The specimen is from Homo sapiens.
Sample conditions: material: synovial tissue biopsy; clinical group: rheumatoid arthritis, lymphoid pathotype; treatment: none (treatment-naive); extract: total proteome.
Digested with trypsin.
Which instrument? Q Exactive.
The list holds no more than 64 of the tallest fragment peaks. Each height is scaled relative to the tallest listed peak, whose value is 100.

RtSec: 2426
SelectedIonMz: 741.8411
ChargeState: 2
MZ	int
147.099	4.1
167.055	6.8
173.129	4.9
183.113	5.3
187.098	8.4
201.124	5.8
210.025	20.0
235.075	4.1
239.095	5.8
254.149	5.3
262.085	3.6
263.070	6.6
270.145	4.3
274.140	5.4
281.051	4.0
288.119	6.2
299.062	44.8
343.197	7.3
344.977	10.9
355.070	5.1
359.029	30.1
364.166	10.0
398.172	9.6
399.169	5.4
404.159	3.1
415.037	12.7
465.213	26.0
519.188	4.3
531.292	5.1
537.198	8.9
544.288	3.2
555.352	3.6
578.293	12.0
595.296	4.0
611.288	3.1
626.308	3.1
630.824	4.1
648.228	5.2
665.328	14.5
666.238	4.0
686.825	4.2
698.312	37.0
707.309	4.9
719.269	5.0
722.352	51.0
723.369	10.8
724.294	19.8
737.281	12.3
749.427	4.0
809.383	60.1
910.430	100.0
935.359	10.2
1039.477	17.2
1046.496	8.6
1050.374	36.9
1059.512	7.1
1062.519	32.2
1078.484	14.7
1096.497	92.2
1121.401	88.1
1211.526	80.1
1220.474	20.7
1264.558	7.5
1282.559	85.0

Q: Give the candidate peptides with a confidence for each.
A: VTADGETSGSITC(+57.02)GK
Probability correct: 0.99

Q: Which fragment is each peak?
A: 173.129 a2, 183.113 b2-H2O, 201.124 b2, 254.149 b3-H2O, 262.085 internal-TC(+57.02), 288.119 internal-TAD, 364.166 y3, 465.213 y4, 578.293 y5, 665.328 y6, 722.352 y7, 809.383 y8, 910.430 y9, 1039.477 y10, 1078.484 y11-H2O, 1096.497 y11, 1211.526 y12, 1264.558 y13-H2O, 1282.559 y13

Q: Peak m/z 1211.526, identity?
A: m/z 1211.526 = y12; the last 12 residues (DGETSGSITCGK), charge 1+.

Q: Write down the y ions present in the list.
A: y3, y4, y5, y6, y7, y8, y9, y10, y11, y12 and y13.

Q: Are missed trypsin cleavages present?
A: None were missed.